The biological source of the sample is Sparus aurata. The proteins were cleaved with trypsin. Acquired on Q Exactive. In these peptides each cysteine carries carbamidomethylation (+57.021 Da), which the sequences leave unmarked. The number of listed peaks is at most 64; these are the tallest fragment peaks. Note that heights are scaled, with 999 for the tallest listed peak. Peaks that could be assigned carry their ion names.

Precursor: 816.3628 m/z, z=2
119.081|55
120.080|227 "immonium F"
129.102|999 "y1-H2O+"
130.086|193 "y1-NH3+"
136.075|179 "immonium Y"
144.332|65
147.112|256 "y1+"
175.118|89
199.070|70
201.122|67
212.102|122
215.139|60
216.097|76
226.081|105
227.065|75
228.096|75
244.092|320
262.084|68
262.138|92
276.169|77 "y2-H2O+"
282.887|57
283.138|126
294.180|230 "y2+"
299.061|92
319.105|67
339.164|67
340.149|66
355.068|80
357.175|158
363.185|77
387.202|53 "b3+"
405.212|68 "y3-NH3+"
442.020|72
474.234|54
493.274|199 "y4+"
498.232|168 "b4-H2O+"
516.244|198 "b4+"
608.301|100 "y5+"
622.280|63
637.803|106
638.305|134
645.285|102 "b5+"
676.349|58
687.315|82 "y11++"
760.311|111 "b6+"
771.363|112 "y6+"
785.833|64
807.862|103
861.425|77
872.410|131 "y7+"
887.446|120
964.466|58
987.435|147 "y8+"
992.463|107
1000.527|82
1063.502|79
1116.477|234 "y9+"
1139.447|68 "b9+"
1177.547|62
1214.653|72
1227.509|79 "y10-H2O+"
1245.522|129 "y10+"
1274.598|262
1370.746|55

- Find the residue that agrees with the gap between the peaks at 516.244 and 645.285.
  Delta = 129.041; match: glutamate (E) (residue mass 129.043).

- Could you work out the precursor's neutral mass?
  Mass (neutral) 1630.711 Da, computed as (m/z − 1.00728) × 2.

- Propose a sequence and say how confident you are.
  (-17.03)-QFKEEDTYDAQFK (confident)

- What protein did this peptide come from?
  Serpin B6 (LOC115569722, A0A671Z2S3), residues 238 to 250.

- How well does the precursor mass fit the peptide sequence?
  With a calculated m/z of 816.3648, the error comes to -2.5 ppm.